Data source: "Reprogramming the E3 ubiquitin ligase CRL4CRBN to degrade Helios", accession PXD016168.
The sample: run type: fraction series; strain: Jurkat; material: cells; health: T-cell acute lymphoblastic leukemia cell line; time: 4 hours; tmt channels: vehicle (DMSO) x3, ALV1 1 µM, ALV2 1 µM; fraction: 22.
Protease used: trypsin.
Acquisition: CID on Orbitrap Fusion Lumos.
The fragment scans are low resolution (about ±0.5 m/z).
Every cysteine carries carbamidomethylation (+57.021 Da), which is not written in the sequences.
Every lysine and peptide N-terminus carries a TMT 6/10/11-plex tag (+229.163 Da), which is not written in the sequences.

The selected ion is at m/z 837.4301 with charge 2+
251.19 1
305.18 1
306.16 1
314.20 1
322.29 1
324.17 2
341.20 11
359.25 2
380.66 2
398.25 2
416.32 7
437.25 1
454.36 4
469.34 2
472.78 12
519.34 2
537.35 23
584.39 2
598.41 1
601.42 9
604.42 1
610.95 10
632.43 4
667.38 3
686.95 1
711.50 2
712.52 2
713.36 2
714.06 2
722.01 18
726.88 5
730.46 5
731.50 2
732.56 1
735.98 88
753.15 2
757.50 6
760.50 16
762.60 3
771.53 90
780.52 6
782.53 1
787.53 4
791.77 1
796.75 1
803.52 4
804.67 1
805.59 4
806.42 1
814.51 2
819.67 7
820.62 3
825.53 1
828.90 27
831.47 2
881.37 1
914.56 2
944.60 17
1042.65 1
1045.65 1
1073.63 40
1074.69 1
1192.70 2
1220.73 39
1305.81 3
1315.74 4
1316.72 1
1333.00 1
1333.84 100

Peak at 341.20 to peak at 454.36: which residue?
With a residue mass of 113.08, leucine or isoleucine (L/I) matches the gap of 113.16.

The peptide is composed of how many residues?
Residues: 12.

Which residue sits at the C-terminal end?
N, that is, asparagine.

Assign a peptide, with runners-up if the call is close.
ECLQALEFLHAN
Probability: 99%
Other contenders: none found

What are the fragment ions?
y3 at 341.20 | y4 at 454.36 | y5 at 601.42 | y6 at 730.46 | y8 at 914.56 | b2 at 519.34 | b3 at 632.43 | b4 at 760.50 | b6 at 944.60 | b7 at 1073.63 | b8 at 1220.73 | b9 at 1333.84 | b10++ at 735.98 | b11++ at 771.53 | y3-NH3 at 324.17 | b5-NH3 at 814.51 | a5 at 803.52 | a9 at 1305.81 | y6 isotope at 731.50 | b7 isotope at 1074.69